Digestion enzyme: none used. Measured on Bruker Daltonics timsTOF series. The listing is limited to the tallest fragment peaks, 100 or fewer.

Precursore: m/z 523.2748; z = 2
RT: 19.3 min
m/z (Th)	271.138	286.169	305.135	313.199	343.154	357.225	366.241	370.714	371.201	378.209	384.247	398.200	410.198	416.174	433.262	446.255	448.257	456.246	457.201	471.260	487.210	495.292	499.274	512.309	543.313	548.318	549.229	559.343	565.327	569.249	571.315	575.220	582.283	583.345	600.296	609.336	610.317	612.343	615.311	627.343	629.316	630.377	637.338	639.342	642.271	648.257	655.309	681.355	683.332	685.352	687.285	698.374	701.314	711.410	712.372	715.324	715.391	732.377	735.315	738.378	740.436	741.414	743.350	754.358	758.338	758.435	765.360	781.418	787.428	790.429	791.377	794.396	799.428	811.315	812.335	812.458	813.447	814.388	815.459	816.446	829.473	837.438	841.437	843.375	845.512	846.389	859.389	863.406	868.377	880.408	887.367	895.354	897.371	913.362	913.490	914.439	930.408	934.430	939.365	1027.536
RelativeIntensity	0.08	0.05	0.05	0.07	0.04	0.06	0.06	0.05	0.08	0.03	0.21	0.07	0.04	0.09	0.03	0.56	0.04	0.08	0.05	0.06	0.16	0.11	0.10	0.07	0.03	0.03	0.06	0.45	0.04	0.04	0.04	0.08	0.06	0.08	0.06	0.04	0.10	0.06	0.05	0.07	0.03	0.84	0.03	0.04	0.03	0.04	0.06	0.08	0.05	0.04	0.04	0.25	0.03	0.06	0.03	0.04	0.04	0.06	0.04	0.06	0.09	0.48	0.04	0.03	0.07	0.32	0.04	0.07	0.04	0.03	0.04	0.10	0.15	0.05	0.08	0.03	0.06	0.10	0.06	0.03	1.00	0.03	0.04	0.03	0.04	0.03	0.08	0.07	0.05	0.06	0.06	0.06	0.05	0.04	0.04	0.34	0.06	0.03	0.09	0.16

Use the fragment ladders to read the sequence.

Precursor m/z = 523.2748, charge = 2+, neutral mass = 1044.535 Da.

Take water plus a proton (19.018) as the start and read the y series from the C-terminus:
y 446.255: +427.237 = residues not identified by this step
y 559.343: +113.088 = L/I
y 630.377: +71.034 = A
y 758.435: +128.058 = Q
y 829.473: +71.038 = A
Difference between MH+ and the last y ion: 216.07 = a gap (could be D + T, or E + S, in either order)

For the b series, read from the N-terminus and start from a proton (1.007):
b 416.174: +415.167 = residues not identified by this step
b 487.210: +71.036 = A
b 600.296: +113.086 = L/I
b 799.428: +199.132 = a gap (could be A + K, in either order)
b 914.439: +115.011 = D
Going from the last b ion to the whole peptide (MH+ minus water): 113.09 = L/I

Result: [216.07 Da]AQAL[199.132 Da]DL, incomplete where a mass is shown. Mass does not tell L from I, so L stands for either.

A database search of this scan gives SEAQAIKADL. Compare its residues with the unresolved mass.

The gap of 216.07 is SE, calculated 216.075.
The gap of 199.132 is KA, calculated 199.132.
The whole peptide comes to 1044.545 Da, against 1044.535 measured.

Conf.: near certain, 99%
Ion assignments: [(446.255, "y4"), (559.343, "y5"), (630.377, "y6"), (758.435, "y7"), (829.473, "y8"), (416.174, "b4"), (487.210, "b5"), (600.296, "b6"), (799.428, "b8"), (914.439, "b9"), (740.436, "y7-H2O"), (741.414, "y7-NH3"), (370.714, "y7-H2O++"), (371.201, "y7-NH3++"), (812.458, "y8-NH3"), (582.283, "b6-H2O"), (781.418, "b8-H2O"), (271.138, "int(AQA)")]